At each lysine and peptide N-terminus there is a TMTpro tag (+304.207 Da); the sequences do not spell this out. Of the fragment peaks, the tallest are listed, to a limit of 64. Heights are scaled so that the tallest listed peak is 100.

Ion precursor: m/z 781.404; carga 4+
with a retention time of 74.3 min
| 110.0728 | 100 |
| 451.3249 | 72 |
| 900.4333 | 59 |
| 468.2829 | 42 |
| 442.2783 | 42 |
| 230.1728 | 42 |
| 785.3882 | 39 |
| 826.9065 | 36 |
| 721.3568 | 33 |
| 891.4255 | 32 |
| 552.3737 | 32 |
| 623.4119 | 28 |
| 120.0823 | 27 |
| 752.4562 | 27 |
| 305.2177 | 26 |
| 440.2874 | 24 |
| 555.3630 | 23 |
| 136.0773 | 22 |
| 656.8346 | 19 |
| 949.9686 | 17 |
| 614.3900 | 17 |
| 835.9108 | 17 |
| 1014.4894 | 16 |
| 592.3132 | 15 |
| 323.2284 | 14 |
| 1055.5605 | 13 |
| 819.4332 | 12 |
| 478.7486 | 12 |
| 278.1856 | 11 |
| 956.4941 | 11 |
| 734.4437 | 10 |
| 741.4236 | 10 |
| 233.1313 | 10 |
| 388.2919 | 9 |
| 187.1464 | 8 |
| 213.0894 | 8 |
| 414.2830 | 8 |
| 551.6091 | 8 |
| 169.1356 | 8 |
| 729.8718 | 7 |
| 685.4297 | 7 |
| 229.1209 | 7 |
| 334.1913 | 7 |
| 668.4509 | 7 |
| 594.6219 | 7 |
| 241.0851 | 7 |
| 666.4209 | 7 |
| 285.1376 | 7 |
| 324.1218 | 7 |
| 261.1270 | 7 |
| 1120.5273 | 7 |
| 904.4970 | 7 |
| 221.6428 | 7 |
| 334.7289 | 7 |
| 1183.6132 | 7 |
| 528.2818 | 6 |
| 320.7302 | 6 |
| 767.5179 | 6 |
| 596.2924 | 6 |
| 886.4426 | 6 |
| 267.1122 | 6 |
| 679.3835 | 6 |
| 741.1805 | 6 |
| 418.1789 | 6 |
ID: YYTSHVQEEQTEVEETIEATK [confident, 99%]
PTMs: only the fixed ones | Chemical formula: C124[13C]14H214N28[15N]4O49 | Intensity explained: 66% | Backbone bonds with an ion: 16 of 20 | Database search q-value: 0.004 | From protein: Neurofilament light polypeptide (Nefl, P08551) | Location: 443-463 | Taxon: Mus musculus | Measured neutral mass: 3121.587 Da | Order not fixed by the main ion series: Y2-S4, E15-I17
Assigned peaks: {"110.0728": "imm(H)", "136.0773": "imm(Y)", "229.1209": "int(EV)", "305.2177": "intact tag", "440.2874": "a_1", "451.3249": "y_1", "468.2829": "b_1", "478.7486": "b_5^2+", "528.2818": "b_6^2+", "552.3737": "y_2", "592.3132": "b_7^2+", "623.4119": "y_3", "656.8346": "b_8^2+", "721.3568": "b_9^2+", "734.4437": "y_4-H2O", "752.4562": "y_4", "785.3882": "b_10^2+", "819.4332": "b_4", "826.9065": "b_11-H2O^2+", "835.9108": "b_11^2+", "891.4255": "b_12-H2O^2+", "900.4333": "b_12^2+", "949.9686": "b_13^2+", "956.4941": "b_5", "1014.4894": "b_14^2+", "1055.5605": "b_6", "1120.5273": "b_16-H2O^2+", "1183.6132": "b_7"}

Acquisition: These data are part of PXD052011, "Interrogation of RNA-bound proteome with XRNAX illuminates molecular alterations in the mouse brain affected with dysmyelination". The specimen is from Mus musculus. Experimental condition: material: whole brain. Peptides were generated by digestion with trypsin. These are HCD spectra acquired on Q Exactive HF-X.